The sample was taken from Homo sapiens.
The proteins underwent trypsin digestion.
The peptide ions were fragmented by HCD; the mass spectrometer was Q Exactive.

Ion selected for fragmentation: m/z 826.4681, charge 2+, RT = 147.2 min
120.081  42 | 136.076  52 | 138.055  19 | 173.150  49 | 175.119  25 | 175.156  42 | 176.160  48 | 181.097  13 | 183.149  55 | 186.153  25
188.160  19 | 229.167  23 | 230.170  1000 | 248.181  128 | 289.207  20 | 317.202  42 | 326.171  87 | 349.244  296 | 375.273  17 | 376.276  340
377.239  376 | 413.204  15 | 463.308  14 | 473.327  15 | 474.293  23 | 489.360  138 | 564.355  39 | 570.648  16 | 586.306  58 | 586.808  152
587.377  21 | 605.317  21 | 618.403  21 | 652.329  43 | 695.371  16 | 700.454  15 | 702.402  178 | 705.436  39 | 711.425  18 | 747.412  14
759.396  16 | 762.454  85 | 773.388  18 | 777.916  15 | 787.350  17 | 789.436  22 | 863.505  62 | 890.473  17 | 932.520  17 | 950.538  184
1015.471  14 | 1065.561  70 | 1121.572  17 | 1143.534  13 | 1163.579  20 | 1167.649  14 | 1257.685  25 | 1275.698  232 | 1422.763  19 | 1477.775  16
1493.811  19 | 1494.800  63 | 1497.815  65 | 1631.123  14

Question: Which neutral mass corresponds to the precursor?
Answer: Result 1650.922 Da; calc: (m/z − 1.00728) × 2.

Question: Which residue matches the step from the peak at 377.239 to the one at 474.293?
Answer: Difference 97.054, in line with proline (P) (residue mass 97.053).

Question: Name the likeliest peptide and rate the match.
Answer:
#1 (+229.16)-FPLDSTGSELK(+229.16) (confidence 99%)

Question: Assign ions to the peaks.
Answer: {"F immonium": 120.08, "tag ion": 230.17, "int. PLD": 326.17, "a_1": 349.24, "y_1": 376.28, "b_1": 377.24, "int. PLDS": 413.20, "b_2": 474.29, "y_2": 489.36, "b_3": 587.38, "y_3": 618.40, "b_4": 702.40, "y_4": 705.44, "y_5": 762.45, "b_5": 789.44, "y_6": 863.51, "y_7-H2O": 932.52, "y_7": 950.54, "y_8": 1065.56, "b_9": 1163.58, "y_10-H2O": 1257.69, "y_10": 1275.70}